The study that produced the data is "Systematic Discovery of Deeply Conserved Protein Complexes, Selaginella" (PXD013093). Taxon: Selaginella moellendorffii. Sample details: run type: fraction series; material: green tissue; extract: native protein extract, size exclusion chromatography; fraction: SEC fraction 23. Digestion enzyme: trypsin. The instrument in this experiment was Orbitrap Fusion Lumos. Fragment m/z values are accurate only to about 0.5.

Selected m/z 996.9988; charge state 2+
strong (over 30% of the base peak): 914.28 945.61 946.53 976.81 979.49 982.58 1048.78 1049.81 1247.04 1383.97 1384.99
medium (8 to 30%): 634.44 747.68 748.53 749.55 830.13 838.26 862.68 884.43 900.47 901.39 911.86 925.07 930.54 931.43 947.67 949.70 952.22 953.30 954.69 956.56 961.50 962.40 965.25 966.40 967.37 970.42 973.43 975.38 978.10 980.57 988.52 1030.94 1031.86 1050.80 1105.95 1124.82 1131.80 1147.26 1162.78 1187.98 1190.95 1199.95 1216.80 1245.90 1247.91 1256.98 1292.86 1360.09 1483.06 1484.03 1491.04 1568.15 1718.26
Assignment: LIGNLVHDSVPVDNDEEK
Match confidence: 99%
Mods: none | Molecular formula: C85H137N23O32 | Intensity explained: 43% | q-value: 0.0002
Fragment assignments: y5 (634.44), b7 (747.68), b8 (862.68), y8 (945.61), y8 13C (946.53), b9 (949.70), b10-H2O (1030.94), b10-H2O 13C (1031.86), b10 (1048.78), b10 13C (1049.81), y10 (1131.80), y11 (1247.04), y11 13C (1247.91), b13 (1360.09), y12 (1383.97), y12 13C (1384.99), y13 (1483.06), y13 13C (1484.03), b16 (1718.26)